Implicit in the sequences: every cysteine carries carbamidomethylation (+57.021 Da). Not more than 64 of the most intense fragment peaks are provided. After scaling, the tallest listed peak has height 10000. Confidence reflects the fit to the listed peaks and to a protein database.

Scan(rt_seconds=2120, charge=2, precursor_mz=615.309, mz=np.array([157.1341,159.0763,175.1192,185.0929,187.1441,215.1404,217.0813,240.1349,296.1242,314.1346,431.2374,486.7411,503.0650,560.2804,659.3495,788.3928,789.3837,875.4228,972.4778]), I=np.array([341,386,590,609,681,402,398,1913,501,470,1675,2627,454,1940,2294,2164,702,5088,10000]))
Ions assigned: b2 at 159.0763, y1 at 175.1192, int. PS at 185.0929, int. SE at 217.0813, b3-18 at 240.1349, int. PSE-18 at 296.1242, int. PSE at 314.1346, y3 at 431.2374, y8^2 at 486.7411, y4 at 560.2804, y5 at 659.3495, y6 at 788.3928, y7 at 875.4228, y8 at 972.4778
Rank 1: ASVPSEVEQQR - high, 99%
PTMs: none
Formula: C50H84N16O20
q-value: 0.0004
Residues whose order the peaks leave open: A1-S2

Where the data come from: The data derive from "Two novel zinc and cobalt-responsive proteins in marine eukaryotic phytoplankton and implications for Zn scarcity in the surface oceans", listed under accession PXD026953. Recorded for this sample: organism: Thalassiosira pseudonana; strain: CCMP1335; material: whole cells; treatment: cobalt added (no zinc); time: log phase; medium: EDTA-buffered trace metal seawater medium. Proteins were digested with trypsin. The instrument was Q Exactive.